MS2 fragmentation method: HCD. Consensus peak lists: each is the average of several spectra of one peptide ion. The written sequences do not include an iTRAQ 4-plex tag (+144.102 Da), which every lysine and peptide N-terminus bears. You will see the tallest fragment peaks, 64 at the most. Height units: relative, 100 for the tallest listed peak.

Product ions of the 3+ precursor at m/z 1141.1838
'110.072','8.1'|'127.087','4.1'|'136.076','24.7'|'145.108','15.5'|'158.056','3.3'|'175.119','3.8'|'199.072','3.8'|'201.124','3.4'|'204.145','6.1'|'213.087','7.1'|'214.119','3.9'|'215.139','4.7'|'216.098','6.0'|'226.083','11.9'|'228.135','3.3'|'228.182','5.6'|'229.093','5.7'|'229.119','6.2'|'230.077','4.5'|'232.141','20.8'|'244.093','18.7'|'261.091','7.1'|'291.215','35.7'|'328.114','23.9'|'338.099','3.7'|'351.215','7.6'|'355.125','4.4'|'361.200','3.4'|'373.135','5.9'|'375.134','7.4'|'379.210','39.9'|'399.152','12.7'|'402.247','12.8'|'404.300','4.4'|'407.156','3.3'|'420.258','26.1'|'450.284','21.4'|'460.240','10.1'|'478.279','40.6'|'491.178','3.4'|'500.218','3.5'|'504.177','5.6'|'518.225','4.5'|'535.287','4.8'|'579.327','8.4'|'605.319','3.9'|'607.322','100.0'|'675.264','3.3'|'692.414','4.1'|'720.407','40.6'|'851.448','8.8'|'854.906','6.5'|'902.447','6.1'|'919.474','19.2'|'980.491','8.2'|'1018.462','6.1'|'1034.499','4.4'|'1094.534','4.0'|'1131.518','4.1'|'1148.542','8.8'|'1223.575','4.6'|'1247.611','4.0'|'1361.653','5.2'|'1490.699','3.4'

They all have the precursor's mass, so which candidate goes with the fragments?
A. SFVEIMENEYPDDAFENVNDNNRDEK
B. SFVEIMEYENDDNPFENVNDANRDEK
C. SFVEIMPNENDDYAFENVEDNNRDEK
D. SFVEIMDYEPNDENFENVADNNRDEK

Choose A, SFVEIMENEYPDDAFENVNDNNRDEK.

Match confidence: 0.99
Explained peaks: 136.076 -> Imm-Y | 145.108 -> intact tag | 201.124 -> VE-CO internal | 204.145 -> a1 | 213.087 -> PD internal | 214.119 -> NV internal | 216.098 -> EN-CO internal | 226.083 -> EN-H2O internal | 229.093 -> NN internal | 229.119 -> VE internal | 230.077 -> ND internal | 232.141 -> b1 | 244.093 -> EN internal | 261.091 -> ME internal | 291.215 -> y1 | 328.114 -> PDD internal | 351.215 -> a2 | 355.125 -> ENE-H2O internal | 361.200 -> b2-H2O | 373.135 -> ENE internal | 375.134 -> MEN internal | 379.210 -> b2 | 399.152 -> PDDA internal | 402.247 -> y2-H2O | 407.156 -> NEY internal | 420.258 -> y2 | 450.284 -> a3 | 460.240 -> y6^2 | 478.279 -> b3 | 491.178 -> YPDD internal | 500.218 -> DNNR internal | 504.177 -> MENE internal | 535.287 -> y3 | 579.327 -> a4 | 607.322 -> b4 | 675.264 -> PDDAFE internal | 692.414 -> a5 | 720.407 -> b5 | 851.448 -> b6 | 854.906 -> y13^2 | 902.447 -> y6-NH3 | 919.474 -> y6 | 980.491 -> b7 | 1018.462 -> y16^2 | 1034.499 -> y7 | 1094.534 -> b8 | 1131.518 -> y8-NH3 | 1148.542 -> y8 | 1223.575 -> b9 | 1247.611 -> y9 | 1361.653 -> y10 | 1490.699 -> y11